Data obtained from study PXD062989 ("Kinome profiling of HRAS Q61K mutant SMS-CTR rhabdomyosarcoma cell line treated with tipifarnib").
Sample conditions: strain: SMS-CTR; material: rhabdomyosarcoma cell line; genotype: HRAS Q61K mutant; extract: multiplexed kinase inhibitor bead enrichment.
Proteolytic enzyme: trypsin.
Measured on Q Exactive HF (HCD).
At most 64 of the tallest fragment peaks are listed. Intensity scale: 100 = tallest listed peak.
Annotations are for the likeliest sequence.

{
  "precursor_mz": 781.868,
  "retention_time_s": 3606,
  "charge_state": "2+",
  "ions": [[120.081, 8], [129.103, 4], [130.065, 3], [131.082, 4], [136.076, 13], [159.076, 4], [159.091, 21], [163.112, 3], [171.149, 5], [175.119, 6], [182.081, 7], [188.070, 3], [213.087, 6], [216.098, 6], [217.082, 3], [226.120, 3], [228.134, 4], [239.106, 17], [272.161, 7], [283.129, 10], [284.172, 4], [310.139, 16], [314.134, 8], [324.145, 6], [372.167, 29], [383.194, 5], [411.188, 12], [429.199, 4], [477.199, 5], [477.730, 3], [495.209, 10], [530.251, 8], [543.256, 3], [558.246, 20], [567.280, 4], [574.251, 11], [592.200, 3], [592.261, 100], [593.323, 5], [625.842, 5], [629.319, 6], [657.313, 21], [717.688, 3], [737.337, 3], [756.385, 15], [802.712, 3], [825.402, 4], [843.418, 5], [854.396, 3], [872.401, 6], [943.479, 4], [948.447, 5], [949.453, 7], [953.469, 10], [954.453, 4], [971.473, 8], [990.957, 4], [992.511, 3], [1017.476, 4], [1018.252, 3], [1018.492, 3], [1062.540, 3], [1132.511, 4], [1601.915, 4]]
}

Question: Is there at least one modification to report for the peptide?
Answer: The answer is no.

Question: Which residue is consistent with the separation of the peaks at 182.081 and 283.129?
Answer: Between the peaks lies a gap of 101.048, matching threonine (T), for which the residue mass is 101.048.

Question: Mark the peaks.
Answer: 136.076 Y immonium, 159.091 W immonium, 182.081 y1+, 213.087 internal-PD, 216.098 internal-SQ, 217.082 internal-DT, 226.120 internal-QP, 283.129 y2+, 310.139 internal-PPD, 314.134 internal-PDT, 324.145 internal-HW, 372.167 b3+, 411.188 internal-PPDT, 477.199 y4-H2O+, 477.730 b8-NH3++, 495.209 y4+, 530.251 a4+, 558.246 b4+, 574.251 y5-H2O+, 592.261 y5+, 629.319 a5+, 657.313 b5+, 756.385 b6+, 825.402 b7-H2O+, 843.418 b7+, 943.479 a8+, 953.469 b8-H2O+, 954.453 b8-NH3+, 971.473 b8+

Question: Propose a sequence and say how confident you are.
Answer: YAHWVVSQPPDTY
Chance of being right: 99%

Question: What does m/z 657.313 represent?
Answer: What appears at m/z 657.313 is b5+, namely the first 5 residues (YAHWV), charge 1+.

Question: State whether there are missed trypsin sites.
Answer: No, none.

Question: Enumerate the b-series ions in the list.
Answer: b3, b4, b5, b6, b7 and b8.